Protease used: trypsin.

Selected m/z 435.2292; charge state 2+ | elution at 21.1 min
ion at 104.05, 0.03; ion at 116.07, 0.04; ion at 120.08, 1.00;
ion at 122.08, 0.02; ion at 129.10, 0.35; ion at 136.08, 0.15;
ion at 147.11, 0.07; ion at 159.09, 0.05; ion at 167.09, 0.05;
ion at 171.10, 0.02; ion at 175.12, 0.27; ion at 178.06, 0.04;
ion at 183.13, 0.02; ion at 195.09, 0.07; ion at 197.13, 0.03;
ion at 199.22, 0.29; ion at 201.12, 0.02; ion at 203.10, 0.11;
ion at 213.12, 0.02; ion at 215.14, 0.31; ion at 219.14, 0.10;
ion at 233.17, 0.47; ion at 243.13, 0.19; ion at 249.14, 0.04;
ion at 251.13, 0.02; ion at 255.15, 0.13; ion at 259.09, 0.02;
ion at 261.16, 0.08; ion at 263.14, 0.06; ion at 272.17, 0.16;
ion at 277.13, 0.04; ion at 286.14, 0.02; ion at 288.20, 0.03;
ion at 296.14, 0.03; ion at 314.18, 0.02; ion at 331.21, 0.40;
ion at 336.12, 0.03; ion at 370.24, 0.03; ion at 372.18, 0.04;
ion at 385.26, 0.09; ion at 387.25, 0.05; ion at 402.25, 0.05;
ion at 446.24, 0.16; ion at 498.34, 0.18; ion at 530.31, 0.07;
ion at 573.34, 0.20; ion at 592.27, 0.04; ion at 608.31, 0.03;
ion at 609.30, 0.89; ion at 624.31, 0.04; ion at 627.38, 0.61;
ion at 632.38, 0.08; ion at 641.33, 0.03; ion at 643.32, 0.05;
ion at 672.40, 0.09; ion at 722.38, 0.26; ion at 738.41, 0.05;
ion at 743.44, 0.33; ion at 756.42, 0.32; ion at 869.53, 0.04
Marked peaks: 175.12 = y1 +R; 331.21 = y3 +GV; 446.24 = y4 +D; 609.30 = y5 +Y; 722.38 = y6 +L; 261.16 = b2 +FL; 314.18 = y3-NH3; 592.27 = y5-NH3; 233.17 = a2; 336.12 = internal-YDG; 120.08 = imm(F); 136.08 = imm(Y)
Candidates, best first: {"FLYDGVR": "98%"}
PTMs: none | Elemental formula: C41H60N10O11 | Monoisotopic mass: 868.4443 Da | Precursor mass error: -0.5 ppm | Share of listed intensity explained: 44% | Cleavages seen: 5 of 6 | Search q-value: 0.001 | Residues the ladder does not order: G5-V6
Likely interfering peptide: LEELIPR/2 at m/z 435.26, with 243.13 = b2; 272.17 = y2; 372.18 = b3; 498.34 = y4; 627.38 = y5; 756.42 = y6